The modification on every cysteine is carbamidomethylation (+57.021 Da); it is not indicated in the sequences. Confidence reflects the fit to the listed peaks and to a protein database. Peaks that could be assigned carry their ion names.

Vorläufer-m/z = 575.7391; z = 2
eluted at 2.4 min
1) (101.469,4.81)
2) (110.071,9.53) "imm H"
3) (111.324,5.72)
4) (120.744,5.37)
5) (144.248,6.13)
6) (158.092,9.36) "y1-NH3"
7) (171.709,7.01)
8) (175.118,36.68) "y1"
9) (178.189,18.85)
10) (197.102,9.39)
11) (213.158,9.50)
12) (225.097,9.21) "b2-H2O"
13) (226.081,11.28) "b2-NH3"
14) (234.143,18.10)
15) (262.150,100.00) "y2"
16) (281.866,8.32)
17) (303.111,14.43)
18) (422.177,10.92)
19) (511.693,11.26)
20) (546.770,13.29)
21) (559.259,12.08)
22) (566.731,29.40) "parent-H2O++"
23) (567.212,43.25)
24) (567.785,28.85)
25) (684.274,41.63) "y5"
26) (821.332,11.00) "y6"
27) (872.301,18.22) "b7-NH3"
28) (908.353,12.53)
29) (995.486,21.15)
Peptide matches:
1. QNSHCFDSR | 99%
Molecular formula: C45H67N17O17S
Calculated mass: 1149.4622 Da
Mass error: +1.3 ppm
Intensity explained: 51%
Cleavages seen: 4 of 8
Residues the ladder does not order: Q1-S3, C5-D7

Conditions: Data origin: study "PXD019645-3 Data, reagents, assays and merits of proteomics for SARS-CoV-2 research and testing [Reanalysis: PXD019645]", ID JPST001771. Experimental condition: material: cells. Digestion: trypsin. Source instrument: Orbitrap Fusion Lumos.